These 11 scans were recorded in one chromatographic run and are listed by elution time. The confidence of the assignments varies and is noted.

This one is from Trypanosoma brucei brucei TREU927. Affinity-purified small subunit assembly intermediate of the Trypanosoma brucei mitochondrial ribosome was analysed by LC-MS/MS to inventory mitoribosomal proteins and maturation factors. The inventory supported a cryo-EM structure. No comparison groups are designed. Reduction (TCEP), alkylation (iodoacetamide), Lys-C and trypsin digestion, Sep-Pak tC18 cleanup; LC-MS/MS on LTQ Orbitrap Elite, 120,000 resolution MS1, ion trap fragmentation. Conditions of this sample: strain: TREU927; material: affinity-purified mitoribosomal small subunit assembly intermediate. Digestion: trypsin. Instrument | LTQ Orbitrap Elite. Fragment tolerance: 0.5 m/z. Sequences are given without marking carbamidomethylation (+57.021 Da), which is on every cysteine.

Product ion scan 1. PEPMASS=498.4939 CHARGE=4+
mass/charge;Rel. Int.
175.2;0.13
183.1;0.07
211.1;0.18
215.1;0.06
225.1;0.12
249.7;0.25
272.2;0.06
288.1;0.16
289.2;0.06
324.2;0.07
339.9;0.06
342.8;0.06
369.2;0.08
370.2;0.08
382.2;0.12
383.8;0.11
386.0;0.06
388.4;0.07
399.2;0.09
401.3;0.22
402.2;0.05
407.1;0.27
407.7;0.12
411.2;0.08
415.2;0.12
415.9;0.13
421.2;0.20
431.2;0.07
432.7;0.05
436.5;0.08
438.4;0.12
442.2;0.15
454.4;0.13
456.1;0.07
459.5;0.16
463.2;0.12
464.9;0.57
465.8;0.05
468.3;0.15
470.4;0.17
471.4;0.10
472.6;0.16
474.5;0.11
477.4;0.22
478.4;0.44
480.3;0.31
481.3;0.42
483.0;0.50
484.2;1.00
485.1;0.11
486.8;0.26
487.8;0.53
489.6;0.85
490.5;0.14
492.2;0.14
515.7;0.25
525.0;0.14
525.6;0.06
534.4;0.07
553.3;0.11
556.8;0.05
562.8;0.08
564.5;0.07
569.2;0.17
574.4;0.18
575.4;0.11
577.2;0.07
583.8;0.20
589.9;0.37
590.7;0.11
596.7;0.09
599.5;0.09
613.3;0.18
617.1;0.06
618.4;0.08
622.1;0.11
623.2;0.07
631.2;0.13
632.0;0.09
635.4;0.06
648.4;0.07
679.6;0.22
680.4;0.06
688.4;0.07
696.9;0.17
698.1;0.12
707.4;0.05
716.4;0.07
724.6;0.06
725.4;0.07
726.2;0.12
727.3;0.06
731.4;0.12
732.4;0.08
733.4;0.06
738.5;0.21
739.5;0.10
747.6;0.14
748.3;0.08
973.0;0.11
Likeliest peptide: unidentified

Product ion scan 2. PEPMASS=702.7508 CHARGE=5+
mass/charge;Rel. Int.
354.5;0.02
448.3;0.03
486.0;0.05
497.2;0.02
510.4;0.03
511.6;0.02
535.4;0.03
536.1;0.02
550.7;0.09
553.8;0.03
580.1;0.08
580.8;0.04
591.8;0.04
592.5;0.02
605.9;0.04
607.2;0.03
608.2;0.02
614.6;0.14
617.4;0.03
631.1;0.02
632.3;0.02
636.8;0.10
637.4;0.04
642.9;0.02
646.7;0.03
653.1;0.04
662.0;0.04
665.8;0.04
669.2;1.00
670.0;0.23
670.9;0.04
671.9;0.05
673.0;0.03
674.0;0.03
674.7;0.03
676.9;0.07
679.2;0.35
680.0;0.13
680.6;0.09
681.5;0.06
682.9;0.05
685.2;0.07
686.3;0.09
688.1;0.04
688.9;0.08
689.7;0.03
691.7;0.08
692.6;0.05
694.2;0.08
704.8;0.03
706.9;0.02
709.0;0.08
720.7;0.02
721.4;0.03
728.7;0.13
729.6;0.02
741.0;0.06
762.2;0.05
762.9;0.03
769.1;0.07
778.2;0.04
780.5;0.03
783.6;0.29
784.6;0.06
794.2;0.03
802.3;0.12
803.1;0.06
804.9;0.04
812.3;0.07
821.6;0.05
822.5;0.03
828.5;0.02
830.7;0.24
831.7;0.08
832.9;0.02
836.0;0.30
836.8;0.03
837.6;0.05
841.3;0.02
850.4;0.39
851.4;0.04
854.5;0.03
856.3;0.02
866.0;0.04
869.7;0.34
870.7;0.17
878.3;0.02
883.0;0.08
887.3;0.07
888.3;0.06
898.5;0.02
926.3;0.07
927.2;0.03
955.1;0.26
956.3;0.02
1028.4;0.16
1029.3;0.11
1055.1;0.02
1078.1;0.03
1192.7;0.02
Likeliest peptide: no reliable match

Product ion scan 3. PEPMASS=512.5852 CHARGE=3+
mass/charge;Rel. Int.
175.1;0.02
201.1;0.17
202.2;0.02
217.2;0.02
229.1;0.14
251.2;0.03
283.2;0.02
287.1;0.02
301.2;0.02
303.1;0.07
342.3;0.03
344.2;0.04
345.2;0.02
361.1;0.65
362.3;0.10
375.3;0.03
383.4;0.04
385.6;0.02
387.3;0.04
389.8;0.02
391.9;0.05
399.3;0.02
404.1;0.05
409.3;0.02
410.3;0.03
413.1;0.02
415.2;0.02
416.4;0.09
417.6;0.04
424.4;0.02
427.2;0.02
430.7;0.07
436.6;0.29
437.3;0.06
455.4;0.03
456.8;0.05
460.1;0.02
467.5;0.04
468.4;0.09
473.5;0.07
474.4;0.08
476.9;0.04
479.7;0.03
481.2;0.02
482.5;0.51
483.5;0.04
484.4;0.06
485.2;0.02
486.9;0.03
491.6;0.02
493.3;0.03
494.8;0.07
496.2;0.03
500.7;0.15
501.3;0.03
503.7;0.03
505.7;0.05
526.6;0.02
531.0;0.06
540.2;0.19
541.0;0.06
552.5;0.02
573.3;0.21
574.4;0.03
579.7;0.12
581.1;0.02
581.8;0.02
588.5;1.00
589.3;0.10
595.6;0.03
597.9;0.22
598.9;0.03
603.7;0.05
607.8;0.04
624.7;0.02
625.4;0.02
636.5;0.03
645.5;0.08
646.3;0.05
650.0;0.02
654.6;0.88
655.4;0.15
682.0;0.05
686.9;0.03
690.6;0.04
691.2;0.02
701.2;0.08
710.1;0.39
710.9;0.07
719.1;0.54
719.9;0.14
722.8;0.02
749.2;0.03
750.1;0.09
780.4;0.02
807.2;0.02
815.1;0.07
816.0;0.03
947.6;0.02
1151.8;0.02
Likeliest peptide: VELDLLLEPDWR and a calcium ion in place of two protons (+37.947 Da), position not fixed by the fragments - 90%
Source protein: Uncharacterized protein (Tb11.02.1110, Q386E8)
Residues: 138-149
Labelled peaks: 175.1 = y1; 361.1 = y2; 573.3 = y4; 597.9 = y9^2+; 654.6 = y10^2+; 719.1 = y11^2+; 229.1 = b2; 342.3 = b3; 482.5 = b8^2+; 588.5 = b10^2+; 645.5 = y10-H2O^2+; 201.1 = a2; 579.7 = b10-H2O^2+ or b10-NH3^2+; 362.3 = y2 13C; 574.4 = y4 13C

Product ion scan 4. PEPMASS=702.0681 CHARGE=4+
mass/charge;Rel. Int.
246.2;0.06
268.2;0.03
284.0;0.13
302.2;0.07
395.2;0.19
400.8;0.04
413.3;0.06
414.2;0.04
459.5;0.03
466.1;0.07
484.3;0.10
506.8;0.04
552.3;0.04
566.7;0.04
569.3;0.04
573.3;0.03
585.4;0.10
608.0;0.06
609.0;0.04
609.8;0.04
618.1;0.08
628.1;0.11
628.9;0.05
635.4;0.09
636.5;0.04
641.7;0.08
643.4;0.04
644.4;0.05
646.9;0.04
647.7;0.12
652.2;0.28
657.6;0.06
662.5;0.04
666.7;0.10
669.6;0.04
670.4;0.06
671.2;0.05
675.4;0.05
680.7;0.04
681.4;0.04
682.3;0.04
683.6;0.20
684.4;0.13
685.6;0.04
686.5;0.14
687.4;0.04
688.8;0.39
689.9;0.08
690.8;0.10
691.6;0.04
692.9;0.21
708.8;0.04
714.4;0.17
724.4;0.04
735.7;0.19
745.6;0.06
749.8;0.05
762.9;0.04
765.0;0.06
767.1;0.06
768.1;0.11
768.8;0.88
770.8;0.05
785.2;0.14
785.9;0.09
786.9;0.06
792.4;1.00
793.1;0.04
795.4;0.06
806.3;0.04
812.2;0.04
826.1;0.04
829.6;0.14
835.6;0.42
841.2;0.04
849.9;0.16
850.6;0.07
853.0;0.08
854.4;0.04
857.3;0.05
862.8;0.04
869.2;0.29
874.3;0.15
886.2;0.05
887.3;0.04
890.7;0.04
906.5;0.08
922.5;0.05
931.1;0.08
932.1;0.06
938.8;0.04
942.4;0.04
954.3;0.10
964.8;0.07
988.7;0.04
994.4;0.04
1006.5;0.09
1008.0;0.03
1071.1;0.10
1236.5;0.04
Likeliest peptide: EATEAYEEALEVVNSFHN(deam)WGESHR - 45%; alternatively EATEAYEEALEVVN(deam)SFHNWGESHR - 40%
Source protein: Tetratricopeptide repeat (Tb06.4F7.470, Q585Z1)
Residues: 228-251
Labelled peaks, assuming the first: 585.4 = y5; 686.5 = y11^2+; 735.7 = y12^2+; 785.2 = y13^2+; 849.9 = y14^2+; 906.5 = y15^2+; 1006.5 = y17^2+; 1071.1 = y18^2+; 714.4 = y18^3+; 768.8 = y19^3+; 792.4 = y20^3+; 835.6 = y21^3+; 302.2 = b3; 994.4 = b9; 1236.5 = b11; 284.0 = b3-H2O; 484.3 = b5-H2O; 869.2 = y22^3+ or y7-NH3

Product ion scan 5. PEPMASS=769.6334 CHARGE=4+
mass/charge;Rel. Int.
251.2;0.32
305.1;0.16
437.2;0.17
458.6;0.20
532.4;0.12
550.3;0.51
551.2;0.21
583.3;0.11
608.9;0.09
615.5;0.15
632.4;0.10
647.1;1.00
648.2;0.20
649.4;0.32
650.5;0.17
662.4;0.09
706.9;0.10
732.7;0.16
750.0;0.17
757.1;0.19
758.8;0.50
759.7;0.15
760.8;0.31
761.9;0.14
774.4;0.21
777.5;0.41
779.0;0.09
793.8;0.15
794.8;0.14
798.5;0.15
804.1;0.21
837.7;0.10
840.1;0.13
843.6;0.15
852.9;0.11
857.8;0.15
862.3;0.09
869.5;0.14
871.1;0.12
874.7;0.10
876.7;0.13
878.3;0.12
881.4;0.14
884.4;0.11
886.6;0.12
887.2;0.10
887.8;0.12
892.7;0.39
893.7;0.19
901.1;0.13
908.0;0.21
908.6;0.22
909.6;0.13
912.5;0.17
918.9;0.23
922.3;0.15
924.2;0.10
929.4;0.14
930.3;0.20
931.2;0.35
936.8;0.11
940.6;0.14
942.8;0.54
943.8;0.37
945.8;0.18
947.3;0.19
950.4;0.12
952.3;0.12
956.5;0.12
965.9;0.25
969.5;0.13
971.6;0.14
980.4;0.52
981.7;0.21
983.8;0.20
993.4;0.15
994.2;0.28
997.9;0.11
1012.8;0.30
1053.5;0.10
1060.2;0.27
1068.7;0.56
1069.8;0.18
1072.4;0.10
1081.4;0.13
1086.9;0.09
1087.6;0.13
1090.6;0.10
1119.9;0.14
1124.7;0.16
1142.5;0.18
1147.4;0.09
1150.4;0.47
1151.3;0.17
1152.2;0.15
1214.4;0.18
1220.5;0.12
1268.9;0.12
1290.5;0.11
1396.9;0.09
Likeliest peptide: HLADIVQYNYTNVVDYVDREVLLTGK with a calcium ion in place of two protons (+37.947 Da); the site is not settled - 90%
Source protein: Large ribosomal subunit protein uL29m (Tb09.160.5240, Q38EM7)
Residues: 404-429
Labelled peaks: 305.1 = y3; 647.1 = y11^2+; 930.3 = y16^2+; 1068.7 = y18^2+; 1150.4 = y19^2+; 1214.4 = y20^2+; 942.8 = y24^3+; 980.4 = y25^3+; 251.2 = b2; 437.2 = b4; 550.3 = b5; 649.4 = b6; 777.5 = b7; 940.6 = b8; 892.7 = b15^2+; 551.2 = b5 13C; 650.5 = b6 13C

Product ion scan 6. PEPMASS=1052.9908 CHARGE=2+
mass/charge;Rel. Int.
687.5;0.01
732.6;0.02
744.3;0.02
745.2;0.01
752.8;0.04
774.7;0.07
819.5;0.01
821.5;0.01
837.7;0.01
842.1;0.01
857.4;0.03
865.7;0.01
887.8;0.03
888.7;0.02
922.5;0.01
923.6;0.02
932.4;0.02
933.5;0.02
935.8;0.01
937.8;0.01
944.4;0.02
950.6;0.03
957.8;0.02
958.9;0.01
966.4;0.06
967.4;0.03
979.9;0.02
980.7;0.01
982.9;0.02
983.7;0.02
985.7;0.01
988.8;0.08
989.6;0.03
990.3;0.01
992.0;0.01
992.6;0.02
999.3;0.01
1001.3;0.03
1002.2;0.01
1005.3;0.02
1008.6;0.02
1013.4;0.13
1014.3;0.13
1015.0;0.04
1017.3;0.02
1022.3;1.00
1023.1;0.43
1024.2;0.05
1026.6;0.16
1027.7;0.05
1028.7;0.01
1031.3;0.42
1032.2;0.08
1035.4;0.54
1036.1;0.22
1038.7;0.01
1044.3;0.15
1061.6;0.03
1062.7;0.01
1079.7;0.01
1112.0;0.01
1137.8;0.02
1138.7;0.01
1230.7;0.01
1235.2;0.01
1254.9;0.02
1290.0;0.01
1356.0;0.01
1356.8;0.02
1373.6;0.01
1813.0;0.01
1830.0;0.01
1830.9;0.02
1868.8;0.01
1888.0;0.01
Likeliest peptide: EMAPELQLEYMPVLFTR and a calcium ion in place of two protons (+37.947 Da), position not fixed by the fragments - 40%; alternatively anything else - 60%
Labelled peaks: 1026.6 = y8; 988.8 = y16^2+; 950.6 = b8; 1137.8 = y9-H2O; 1061.6 = b9-H2O; 1044.3 = precursor-H2O^2+; 1027.7 = y8 13C; 1062.7 = b9-H2O 13C; 1138.7 = y9-H2O 13C

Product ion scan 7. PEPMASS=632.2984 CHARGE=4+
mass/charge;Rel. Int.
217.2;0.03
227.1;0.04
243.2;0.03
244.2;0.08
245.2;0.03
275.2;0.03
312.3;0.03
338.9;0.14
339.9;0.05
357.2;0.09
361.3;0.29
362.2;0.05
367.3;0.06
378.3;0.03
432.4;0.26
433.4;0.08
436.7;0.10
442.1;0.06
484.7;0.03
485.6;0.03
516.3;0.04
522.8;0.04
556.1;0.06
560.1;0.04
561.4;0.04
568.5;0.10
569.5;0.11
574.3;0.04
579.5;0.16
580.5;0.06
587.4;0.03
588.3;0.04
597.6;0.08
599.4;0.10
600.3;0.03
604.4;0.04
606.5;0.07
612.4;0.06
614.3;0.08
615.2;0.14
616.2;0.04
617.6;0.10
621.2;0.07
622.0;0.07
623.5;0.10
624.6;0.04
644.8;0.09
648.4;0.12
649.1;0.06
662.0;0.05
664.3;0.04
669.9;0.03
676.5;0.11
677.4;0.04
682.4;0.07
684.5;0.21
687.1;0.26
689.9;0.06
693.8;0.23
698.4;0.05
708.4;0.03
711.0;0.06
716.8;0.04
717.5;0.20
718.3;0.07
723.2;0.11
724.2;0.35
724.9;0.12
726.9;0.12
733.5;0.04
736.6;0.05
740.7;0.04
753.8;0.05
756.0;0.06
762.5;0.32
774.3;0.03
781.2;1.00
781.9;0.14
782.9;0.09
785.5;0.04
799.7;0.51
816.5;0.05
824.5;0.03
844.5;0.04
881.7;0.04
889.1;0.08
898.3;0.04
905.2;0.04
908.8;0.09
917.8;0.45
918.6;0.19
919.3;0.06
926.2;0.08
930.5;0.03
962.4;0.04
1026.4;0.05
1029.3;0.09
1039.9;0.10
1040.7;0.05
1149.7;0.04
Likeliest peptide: WGLLDFETIEHLAETGPFAGER + a potassium ion in place of a proton (+37.956 Da) (site open) - 90%
Source protein: Uncharacterized protein (Tb05.30F7.370, Q57VF6)
Residues: 234-255
Labelled peaks: 361.3 = y3; 432.4 = y4; 579.5 = y5; 676.5 = y6; 338.9 = y6^2+; 733.5 = y7; 648.4 = y17^3+; 1029.3 = y18^2+; 724.2 = y19^3+; 781.2 = y21^3+; 244.2 = b2; 357.2 = b3; 717.5 = y13-H2O^2+; 362.2 = y3 13C; 433.4 = y4 13C; 580.5 = y5 13C; 677.4 = y6 13C

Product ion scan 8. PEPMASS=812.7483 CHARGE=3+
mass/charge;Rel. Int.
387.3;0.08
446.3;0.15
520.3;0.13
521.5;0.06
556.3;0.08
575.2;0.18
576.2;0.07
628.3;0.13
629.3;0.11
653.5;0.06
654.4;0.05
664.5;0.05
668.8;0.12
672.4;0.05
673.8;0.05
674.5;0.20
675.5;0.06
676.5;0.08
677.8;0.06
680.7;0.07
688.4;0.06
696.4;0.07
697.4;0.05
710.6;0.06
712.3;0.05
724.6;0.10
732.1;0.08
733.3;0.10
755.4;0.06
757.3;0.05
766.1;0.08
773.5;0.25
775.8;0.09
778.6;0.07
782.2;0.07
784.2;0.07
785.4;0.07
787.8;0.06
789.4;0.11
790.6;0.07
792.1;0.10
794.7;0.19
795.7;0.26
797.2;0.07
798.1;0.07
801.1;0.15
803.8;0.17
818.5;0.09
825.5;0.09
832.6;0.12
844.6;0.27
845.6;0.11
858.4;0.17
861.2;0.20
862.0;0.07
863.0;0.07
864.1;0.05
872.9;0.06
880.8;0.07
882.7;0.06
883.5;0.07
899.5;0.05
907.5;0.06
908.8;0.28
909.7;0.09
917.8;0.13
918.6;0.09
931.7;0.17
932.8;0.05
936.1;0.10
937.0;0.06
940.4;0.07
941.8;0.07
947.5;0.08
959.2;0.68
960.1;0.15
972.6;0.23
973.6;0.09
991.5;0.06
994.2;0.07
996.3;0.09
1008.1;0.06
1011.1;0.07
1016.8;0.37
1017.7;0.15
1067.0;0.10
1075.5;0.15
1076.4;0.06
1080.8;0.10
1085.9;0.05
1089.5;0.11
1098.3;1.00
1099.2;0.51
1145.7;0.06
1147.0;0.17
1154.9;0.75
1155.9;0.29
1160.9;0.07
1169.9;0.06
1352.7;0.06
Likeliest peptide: KLYDTTSYEEVIQAVVESIAR and a sodium ion in place of a proton (+21.982 Da), position not fixed by the fragments - 90%
Source protein: Uncharacterized protein (Tb07.13M20.300, Q57YB5)
Residues: 412-432
Labelled peaks: 446.3 = y4; 674.5 = y6; 773.5 = y7; 844.6 = y8; 972.6 = y9; 908.8 = y16^2+; 959.2 = y17^2+; 1016.8 = y18^2+; 1098.3 = y19^2+; 1154.9 = y20^2+; 520.3 = b4; 676.5 = b11^2+; 832.6 = b14^2+; 931.7 = b16^2+; 996.3 = b17^2+; 387.3 = b3-H2O or y7^2+; 733.3 = y13^2+ or b12^2+; 675.5 = y6 13C; 845.6 = y8 13C; 973.6 = y9 13C

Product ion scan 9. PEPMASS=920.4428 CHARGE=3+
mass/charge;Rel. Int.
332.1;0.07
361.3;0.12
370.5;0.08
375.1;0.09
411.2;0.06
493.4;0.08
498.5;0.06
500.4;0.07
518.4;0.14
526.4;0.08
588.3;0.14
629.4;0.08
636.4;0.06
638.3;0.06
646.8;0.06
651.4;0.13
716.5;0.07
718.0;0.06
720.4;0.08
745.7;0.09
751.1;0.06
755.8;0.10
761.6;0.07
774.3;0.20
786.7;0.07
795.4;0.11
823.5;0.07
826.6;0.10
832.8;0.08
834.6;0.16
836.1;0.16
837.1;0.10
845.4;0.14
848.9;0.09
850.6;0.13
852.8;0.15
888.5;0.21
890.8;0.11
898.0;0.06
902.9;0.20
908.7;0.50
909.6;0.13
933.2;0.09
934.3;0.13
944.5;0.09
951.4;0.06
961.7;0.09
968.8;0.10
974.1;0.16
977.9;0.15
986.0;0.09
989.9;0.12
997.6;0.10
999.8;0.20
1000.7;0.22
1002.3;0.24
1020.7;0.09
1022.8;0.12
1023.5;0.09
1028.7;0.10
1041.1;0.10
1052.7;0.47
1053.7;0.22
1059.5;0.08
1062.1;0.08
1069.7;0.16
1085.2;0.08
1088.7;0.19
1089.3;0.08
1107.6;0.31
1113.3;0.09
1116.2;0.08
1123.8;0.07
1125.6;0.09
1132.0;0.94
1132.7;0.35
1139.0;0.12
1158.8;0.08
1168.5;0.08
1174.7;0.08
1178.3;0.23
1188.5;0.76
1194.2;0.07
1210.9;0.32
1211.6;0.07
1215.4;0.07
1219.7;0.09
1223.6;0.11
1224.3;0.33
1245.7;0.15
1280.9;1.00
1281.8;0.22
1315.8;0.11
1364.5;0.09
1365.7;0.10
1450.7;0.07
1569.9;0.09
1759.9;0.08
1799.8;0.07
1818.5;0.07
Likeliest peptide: AQNALSASAEILTQEGMEEFVEELK with a sodium ion in place of a proton (+21.982 Da) (unlocalised) - 75%; alternatively anything else - 25%
Labelled peaks: 518.4 = y4; 1210.9 = y10; 745.7 = y12^2+; 852.8 = y14^2+; 908.7 = y15^2+; 1052.7 = y18^2+; 1132.0 = y20^2+; 1188.5 = y21^2+; 1223.6 = y22^2+; 1280.9 = y23^2+; 498.5 = b5; 934.3 = b18^2+; 1799.8 = y15-NH3; 638.3 = b7-H2O

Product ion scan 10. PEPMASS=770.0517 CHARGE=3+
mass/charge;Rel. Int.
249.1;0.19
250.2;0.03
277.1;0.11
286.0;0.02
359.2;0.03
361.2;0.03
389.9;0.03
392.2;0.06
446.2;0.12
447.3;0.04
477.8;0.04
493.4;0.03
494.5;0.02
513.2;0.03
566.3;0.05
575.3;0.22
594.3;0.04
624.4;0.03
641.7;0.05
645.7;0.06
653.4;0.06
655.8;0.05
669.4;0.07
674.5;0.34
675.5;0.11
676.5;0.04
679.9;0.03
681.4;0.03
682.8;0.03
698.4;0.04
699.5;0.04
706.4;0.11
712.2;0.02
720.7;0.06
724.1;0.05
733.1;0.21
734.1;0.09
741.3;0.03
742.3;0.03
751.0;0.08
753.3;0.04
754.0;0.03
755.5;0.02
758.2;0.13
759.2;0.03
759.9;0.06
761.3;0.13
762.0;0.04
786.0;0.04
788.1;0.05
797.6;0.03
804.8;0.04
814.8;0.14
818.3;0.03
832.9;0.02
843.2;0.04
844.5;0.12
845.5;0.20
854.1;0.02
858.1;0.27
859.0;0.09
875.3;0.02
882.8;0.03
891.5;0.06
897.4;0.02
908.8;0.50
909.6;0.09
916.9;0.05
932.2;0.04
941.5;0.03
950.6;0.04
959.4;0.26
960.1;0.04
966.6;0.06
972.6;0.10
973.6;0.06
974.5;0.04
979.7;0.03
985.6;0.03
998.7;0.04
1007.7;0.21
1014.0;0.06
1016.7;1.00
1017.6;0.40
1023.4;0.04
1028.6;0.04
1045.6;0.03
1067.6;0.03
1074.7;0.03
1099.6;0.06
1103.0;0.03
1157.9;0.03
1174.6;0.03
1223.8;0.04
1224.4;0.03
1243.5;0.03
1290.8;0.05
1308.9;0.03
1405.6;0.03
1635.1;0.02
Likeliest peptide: LYDTTSYEEVIQAVVESIAR with a sodium ion in place of a proton (+21.982 Da); the site is not settled - 90%
Source protein: Uncharacterized protein (Tb07.13M20.300, Q57YB5)
Residues: 413-432
Labelled peaks: 359.2 = y3; 446.2 = y4; 575.3 = y5; 674.5 = y6; 844.5 = y8; 972.6 = y9; 814.8 = y14^2+; 858.1 = y15^2+; 908.8 = y16^2+; 959.4 = y17^2+; 1016.7 = y18^2+; 277.1 = b2; 392.2 = b3; 493.4 = b4; 594.3 = b5; 681.4 = b6; 755.5 = y7-H2O; 1007.7 = y18-H2O^2+; 249.1 = a2; 733.1 = y13^2+ or b12^2+; 447.3 = y4 13C; 675.5 = y6 13C

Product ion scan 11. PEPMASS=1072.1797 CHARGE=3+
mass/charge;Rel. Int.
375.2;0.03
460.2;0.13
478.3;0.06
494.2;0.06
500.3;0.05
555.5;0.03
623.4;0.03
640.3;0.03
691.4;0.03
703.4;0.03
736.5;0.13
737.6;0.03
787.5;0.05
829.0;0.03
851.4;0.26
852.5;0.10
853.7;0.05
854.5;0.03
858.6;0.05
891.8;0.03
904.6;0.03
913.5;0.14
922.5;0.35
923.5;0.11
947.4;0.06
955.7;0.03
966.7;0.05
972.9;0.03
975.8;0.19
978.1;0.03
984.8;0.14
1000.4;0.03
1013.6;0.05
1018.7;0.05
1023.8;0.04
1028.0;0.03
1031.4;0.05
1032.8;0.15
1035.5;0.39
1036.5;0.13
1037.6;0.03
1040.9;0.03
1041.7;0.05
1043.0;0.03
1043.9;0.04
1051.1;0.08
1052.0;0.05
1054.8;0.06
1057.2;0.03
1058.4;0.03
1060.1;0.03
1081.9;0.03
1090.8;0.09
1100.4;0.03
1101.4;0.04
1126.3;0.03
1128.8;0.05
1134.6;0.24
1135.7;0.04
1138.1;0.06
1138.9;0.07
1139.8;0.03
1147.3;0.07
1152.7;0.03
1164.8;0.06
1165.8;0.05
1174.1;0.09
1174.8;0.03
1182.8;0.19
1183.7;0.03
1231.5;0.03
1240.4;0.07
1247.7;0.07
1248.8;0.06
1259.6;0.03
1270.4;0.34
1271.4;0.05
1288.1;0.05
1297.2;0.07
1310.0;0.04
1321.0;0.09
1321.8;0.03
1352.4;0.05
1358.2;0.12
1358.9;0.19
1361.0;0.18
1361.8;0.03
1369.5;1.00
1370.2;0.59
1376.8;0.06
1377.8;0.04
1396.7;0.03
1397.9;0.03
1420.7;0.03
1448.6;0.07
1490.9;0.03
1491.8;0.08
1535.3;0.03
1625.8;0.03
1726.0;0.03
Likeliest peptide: DGFGTPTPLEDVCTIVNELVLADLEAM(ox)EK with a sodium ion in place of a proton (+21.982 Da) (unlocalised) - 90%
Source protein: GTP binding protein, putative (28H13.470, Q586V0)
Residues: 121-149
Labelled peaks: 494.2 = y4; 623.4 = y5; 736.5 = y6; 851.4 = y7; 922.5 = y8; 1035.5 = y9; 1134.6 = y10; 1247.7 = y11; 1376.8 = y12; 1490.9 = y13; 1270.4 = y22^2+; 1321.0 = y23^2+; 1369.5 = y24^2+; 478.3 = b5; 1152.7 = b11; 1625.8 = b15; 984.8 = b18^2+; 1090.8 = b20^2+; 1182.8 = b22^2+; 460.2 = b5-H2O; 975.8 = b18-H2O^2+; 1361.0 = b25^2+ or y24-NH3^2+; 737.6 = y6 13C; 852.5 = y7 13C; 923.5 = y8 13C; 1036.5 = y9 13C; 1135.7 = y10 13C; 1248.8 = y11 13C; 1377.8 = y12 13C